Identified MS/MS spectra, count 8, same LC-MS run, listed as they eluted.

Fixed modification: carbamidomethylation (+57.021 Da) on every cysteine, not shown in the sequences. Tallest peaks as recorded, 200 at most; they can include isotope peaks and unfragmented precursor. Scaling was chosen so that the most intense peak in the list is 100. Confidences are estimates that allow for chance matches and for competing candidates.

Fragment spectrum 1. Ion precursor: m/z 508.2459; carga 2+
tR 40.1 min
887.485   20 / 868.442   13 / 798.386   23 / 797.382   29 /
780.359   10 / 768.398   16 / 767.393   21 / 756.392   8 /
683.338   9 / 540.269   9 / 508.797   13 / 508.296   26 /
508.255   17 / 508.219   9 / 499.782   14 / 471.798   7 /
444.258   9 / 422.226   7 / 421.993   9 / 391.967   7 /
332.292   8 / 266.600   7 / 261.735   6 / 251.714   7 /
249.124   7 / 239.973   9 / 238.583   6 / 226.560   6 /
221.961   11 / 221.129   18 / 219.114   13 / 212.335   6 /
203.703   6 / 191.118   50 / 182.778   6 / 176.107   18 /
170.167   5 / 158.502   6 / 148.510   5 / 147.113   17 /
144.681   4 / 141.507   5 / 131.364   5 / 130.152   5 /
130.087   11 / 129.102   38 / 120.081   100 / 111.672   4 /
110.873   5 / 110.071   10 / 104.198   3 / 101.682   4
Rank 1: AFNFNSTSK
Confidence in the match: 99%
Formula: C45H66N12O15
Theoretical neutral mass: 1014.4771 Da
Labelled peaks:
120.081 imm F
129.102 y1-H2O
130.087 y1-NH3
147.113 y1
191.118 a2
219.114 b2
422.226 y4
683.338 y6
780.359 y7-NH3
797.382 y7
798.386 y7 iso1

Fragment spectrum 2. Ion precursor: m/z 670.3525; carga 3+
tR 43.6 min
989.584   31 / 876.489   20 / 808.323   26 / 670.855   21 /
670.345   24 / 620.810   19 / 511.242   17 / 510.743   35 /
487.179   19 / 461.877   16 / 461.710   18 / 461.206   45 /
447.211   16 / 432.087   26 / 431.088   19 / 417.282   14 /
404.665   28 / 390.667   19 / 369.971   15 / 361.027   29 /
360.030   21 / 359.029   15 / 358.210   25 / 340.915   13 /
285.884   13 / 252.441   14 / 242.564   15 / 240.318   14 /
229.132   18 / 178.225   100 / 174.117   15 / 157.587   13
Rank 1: FEHPCHLVLIYNKPNK
Confidence in the match: 90%
Formula: C93H141N25O23S
Theoretical neutral mass: 2008.0353 Da
Labelled peaks:
358.210 y3
404.665 b6++
461.206 b7++
461.710 b7++ iso1
510.743 b8++
511.242 b8++ iso1
808.323 b6
989.584 y8

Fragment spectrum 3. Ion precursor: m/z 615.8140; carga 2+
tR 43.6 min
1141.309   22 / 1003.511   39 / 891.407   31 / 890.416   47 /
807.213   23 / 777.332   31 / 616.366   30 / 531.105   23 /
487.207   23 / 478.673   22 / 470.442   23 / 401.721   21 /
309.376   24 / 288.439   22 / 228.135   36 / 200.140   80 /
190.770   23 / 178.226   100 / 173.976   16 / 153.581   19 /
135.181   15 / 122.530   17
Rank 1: NILIEEENEK
Confidence in the match: 90%
Formula: C52H87N13O21
Theoretical neutral mass: 1229.6139 Da
Labelled peaks:
200.140 a2
228.135 b2
777.332 y6
890.416 y7
1003.511 y8

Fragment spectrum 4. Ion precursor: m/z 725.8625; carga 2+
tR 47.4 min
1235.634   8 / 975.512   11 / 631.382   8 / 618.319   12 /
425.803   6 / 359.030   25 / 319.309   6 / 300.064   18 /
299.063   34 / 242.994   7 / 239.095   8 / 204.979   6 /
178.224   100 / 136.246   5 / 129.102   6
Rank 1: NTPYTNEINLSGK
Confidence in the match: 90%
Formula: C62H99N17O23
Theoretical neutral mass: 1449.7100 Da
Labelled peaks:
129.102 y1-H2O
618.319 y11++
631.382 y6
975.512 y9
1235.634 y11

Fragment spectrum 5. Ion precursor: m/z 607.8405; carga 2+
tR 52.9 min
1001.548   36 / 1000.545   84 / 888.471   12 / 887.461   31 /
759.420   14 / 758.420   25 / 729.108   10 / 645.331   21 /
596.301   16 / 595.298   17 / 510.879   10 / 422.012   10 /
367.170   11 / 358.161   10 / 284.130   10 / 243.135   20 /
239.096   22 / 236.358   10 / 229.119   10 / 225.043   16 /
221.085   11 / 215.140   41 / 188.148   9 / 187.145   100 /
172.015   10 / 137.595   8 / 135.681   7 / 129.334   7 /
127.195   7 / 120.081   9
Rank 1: TIIEINNEIR
Confidence in the match: 90%
Formula: C52H91N15O18
Theoretical neutral mass: 1213.6667 Da
Labelled peaks:
187.145 a2
188.148 a2 iso1
215.140 b2
243.135 internal IE
645.331 y5
758.420 y6
759.420 y6 iso1
887.461 y7
888.471 y7 iso1
1000.545 y8
1001.548 y8 iso1

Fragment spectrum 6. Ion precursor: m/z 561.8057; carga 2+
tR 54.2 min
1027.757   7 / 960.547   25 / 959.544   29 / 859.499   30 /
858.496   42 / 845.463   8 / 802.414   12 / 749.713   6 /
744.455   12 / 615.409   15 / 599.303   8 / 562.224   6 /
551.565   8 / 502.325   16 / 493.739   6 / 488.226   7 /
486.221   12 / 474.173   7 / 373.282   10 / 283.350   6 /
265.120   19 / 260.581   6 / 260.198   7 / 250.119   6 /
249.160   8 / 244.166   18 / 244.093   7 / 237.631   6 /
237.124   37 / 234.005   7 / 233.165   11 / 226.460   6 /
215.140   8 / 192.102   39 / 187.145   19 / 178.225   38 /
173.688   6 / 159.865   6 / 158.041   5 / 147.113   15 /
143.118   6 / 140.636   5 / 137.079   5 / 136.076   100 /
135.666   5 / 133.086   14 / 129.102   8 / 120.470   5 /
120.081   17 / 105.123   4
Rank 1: YTNEIELLK
Confidence in the match: 99%
Formula: C51H83N11O17
Theoretical neutral mass: 1121.5968 Da
Labelled peaks:
129.102 y1-H2O
136.076 imm Y
137.079 imm Y iso1
147.113 y1
237.124 a2
244.093 internal NE
260.198 y2
265.120 b2
373.282 y3
486.221 internal NEIE
502.325 y4
615.409 y5
744.455 y6
858.496 y7
859.499 y7 iso1
959.544 y8
960.547 y8 iso1

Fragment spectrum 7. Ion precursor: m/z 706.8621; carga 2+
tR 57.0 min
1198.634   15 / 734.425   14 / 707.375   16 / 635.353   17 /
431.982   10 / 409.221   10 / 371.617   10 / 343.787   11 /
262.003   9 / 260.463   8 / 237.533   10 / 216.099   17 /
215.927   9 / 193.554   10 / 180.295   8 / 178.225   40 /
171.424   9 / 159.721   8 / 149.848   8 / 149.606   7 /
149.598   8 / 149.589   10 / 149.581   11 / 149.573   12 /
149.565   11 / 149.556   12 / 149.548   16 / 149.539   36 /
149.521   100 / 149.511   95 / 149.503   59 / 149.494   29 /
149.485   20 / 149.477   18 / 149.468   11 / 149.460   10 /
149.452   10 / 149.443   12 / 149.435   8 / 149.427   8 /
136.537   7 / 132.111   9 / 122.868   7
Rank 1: NTTTNFVFNNIK
Confidence in the match: 90%
Formula: C63H97N17O20
Theoretical neutral mass: 1411.7096 Da
Labelled peaks:
216.099 b2
635.353 y5
734.425 y6

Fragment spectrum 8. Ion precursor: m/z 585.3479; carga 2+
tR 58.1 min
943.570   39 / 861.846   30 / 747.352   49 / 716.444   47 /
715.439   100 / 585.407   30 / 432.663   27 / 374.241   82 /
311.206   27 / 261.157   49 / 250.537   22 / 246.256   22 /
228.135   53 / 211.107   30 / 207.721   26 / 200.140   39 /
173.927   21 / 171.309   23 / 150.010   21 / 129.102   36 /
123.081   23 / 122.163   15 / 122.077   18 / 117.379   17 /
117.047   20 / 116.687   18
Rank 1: LNNIDLIINK
Confidence in the match: 90%
Formula: C52H92N14O16
Theoretical neutral mass: 1168.6816 Da
Labelled peaks:
129.102 y1-H2O
200.140 a2
211.107 b2-NH3
228.135 b2
261.157 y2
374.241 y3
715.439 y6
716.444 y6 iso1

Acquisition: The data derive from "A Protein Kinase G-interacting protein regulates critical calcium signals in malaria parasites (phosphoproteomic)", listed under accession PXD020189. The sample was taken from Plasmodium berghei ANKA. The sample: strain: ANKA. The sample was digested using trypsin. MS instrument: Orbitrap Fusion Lumos.